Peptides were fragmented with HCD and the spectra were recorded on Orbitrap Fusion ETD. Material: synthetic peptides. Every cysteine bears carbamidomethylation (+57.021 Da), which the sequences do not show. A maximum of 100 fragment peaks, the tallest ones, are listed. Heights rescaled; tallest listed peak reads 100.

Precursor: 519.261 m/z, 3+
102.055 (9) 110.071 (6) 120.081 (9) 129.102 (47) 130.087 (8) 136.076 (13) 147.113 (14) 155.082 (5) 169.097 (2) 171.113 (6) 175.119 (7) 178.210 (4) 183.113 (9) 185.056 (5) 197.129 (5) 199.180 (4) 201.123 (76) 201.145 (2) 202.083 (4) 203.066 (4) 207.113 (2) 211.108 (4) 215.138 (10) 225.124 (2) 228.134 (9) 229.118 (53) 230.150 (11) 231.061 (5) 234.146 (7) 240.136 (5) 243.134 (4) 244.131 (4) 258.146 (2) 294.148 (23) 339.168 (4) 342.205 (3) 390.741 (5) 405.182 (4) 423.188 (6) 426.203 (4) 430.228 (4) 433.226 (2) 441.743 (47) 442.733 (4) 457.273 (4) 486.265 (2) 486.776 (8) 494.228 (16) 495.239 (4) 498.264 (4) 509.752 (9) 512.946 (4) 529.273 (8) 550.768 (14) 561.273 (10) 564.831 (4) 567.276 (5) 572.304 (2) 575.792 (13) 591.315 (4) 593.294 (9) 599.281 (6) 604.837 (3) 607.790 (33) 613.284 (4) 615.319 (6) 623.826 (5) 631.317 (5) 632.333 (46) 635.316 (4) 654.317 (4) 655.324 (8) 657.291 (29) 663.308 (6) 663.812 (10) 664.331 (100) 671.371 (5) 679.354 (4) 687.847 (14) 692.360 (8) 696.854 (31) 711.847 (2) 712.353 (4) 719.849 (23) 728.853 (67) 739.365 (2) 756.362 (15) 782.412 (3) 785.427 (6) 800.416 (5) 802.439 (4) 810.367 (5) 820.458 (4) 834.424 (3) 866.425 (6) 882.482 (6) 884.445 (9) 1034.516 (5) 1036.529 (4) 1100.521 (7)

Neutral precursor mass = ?
1554.761 Da; that is (m/z − 1.00728) times 3.

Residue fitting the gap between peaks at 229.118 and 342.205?
A difference of 113.087 is observed; it matches leucine or isoleucine (L/I), residue mass 113.084.

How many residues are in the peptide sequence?
Length: 13 residues.

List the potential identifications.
{"VELNSEKVYAEM(ox)K": "99%"}

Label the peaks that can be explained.
  664.331 y11(2+)
  201.123 a2
  728.853 y12(2+)
  229.118 b2
  129.102 y1-H2O
  632.333 y11-CH4SO(2+)
  607.790 y10(2+)
  696.854 y12-CH4SO(2+)
  657.291 y5
  719.849 y12-H2O(2+)
  294.148 y2
  494.228 y4
  756.362 y6
  147.113 y1
  550.768 y9(2+)
  575.792 y10-CH4SO(2+)
  136.076 immonium Y
  230.150 y2-CH4SO
  215.138 int(EL-CO)
  593.294 y5-CH4SO
  102.055 immonium E
  228.134 int(LN)
  692.360 y6-CH4SO
  655.324 y11-H2O(2+)
  130.087 y1-NH3
  1100.521 y9
  599.281 y10-NH3(2+)
  423.188 y3
  800.416 b7
  240.136 int(EK-H2O)
  430.228 y4-CH4SO
  243.134 int(EL)
  442.733 y7(2+)
  405.182 y3-H2O
  820.458 y7-CH4SO
  1036.529 y9-CH4SO
  495.239 y4+i
  202.083 int(NS)
  211.108 b2-H2O
  782.412 b7-H2O
  342.205 b3
  258.146 int(EK)
  225.124 int(EL-H2O)

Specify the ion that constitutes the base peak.
The signal at m/z 664.331 corresponds to y11(2+), namely the last 11 residues (LNSEKVYAEMK), charge 2+.

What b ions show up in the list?
b2, b3 and b7.

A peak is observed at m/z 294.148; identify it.
m/z 294.148 corresponds to y2, i.e. the last 2 residues (MK), charge 1+.